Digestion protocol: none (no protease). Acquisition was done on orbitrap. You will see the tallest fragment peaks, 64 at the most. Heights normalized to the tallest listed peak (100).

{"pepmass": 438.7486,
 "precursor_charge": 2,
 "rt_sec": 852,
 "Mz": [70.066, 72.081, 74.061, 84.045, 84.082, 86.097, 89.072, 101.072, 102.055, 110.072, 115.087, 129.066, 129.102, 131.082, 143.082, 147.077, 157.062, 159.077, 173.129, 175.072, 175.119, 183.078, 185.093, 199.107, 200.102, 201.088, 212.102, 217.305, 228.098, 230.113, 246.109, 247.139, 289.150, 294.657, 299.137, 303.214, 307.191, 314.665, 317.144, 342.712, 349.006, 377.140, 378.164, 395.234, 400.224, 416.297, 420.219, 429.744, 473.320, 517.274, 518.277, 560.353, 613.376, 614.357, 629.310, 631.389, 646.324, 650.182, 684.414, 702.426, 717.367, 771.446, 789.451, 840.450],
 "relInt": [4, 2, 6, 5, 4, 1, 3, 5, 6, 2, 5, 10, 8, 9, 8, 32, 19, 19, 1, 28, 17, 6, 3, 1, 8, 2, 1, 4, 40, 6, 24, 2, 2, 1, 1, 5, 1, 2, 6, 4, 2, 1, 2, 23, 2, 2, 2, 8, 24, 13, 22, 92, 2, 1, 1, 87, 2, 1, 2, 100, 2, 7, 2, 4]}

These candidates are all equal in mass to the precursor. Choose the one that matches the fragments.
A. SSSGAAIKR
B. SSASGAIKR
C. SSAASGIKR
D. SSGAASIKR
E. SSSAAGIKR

Answer: C

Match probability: 99%
Fragment matches: imm K-NH3 84.08 | imm L/I 86.10 | AA-CO internal 115.09 | SA-CO internal 131.08 | AA internal 143.08 | a2 147.08 | b2-H2O 157.06 | SA internal 159.08 | b2 175.07 | y1 175.12 | SAA-H2O internal 212.10 | b3-H2O 228.10 | SAA internal 230.11 | b3 246.11 | a4 289.15 | b4-H2O 299.14 | y2 303.21 | y6-H2O 2+ 307.19 | b4 317.14 | y7-H2O 2+ 342.71 | y8 2+ 395.23 | y3 416.30 | precursor-H2O 2+ 429.74 | y4 473.32 | y5 560.35 | y6-H2O 613.38 | y6-NH3 614.36 | y6 631.39 | y7-H2O 684.41 | y7 702.43 | y8-H2O 771.45 | y8 789.45